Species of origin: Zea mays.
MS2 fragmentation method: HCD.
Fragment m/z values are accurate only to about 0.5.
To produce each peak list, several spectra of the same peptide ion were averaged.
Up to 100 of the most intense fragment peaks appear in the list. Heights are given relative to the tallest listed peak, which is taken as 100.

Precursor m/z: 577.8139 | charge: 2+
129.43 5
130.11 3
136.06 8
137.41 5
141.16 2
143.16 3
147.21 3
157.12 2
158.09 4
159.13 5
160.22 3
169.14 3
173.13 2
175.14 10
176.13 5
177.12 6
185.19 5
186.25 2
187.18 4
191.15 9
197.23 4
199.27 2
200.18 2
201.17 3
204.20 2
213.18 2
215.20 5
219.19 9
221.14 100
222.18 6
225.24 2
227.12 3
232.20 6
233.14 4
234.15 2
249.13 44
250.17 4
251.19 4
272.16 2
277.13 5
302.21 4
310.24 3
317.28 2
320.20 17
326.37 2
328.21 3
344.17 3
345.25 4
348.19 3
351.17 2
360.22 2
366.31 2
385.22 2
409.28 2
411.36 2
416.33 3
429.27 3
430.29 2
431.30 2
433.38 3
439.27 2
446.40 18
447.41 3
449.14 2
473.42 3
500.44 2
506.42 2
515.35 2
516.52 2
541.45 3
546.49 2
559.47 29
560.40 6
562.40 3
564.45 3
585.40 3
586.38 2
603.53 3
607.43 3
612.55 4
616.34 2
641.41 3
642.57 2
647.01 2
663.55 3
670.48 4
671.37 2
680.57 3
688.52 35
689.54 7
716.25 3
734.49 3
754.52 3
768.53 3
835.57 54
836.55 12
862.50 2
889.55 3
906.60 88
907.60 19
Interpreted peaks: y1 +R = 175.14, y2 +G = 232.20, y4 +TL = 446.40, y5 +I = 559.47, y6 +E = 688.52, y7 +F = 835.57, y8 +A = 906.60, b2 +TF = 249.13, b3 +A = 320.20, y2-NH3 = 215.20, y5-H2O = 541.45, y6-H2O = 670.48, y8-NH3 = 889.55, b3-H2O = 302.21, a2 = 221.14, y4 iso1 = 447.41, y5 iso1 = 560.40, y6 iso1 = 689.54, y7 iso1 = 836.55, y8 iso1 = 907.60
Peptide: TFAFEITLGR (0.99)
Mods: none | Formula: C54H83N13O15 | Monoisotopic mass: 1153.6132 Da | Explained intensity: 65% | Bond coverage: 7 of 9